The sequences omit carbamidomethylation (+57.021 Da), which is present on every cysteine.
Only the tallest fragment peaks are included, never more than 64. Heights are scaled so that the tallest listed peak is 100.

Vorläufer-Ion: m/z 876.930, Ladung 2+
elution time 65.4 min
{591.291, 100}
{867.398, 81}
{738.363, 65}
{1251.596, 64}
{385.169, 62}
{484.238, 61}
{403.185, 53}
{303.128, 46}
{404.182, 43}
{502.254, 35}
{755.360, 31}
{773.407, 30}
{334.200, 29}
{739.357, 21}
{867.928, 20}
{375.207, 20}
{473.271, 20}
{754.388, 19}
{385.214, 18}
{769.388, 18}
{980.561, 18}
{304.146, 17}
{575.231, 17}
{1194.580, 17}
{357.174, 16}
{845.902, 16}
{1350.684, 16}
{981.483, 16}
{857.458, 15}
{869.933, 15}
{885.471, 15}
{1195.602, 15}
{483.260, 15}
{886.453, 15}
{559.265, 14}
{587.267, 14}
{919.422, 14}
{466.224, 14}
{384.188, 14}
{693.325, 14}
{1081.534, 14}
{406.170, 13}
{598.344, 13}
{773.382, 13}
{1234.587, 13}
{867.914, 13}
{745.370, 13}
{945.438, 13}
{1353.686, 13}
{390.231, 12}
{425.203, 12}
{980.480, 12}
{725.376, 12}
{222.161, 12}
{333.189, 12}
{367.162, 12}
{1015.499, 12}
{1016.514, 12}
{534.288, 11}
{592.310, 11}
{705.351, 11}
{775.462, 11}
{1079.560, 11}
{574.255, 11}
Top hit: SQ[+0.9840]SVVGDVLEFGNSWK (prob. 90%)
Modifications: deamidation on Q2
Elemental formula: C78H117N19O27
Calculated mass: 1751.8366 Da
Share of listed intensity explained: 50%
Cleavages seen: 10 of 15
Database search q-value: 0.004
Precursor neutral mass: 1751.845 Da
Residues the ladder does not order: S1-S3, G12-S14, W15-K16
Ion assignments: 333.19 y(2); 385.17 b(4)-H2O; 403.19 b(4); 484.24 b(5)-H2O; 502.25 b(5); 559.27 b(6); 574.26 y(5)-NH3; 591.29 y(5); 725.38 y(13)++; 738.36 y(6); 755.36 b(8)-H2O; 773.38 b(8); 867.40 y(7); 867.91 parent-H2O++; 886.45 b(9); 980.48 y(8); 1015.50 b(10); 1079.56 y(9); 1194.58 y(10); 1234.59 y(11)-NH3; 1251.60 y(11); 1350.68 y(12)

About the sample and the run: Species in the dataset: Homo sapiens and Sus scrofa domesticus. The sample was digested using trypsin. The peptides were measured on Bruker Daltonics timsTOF series.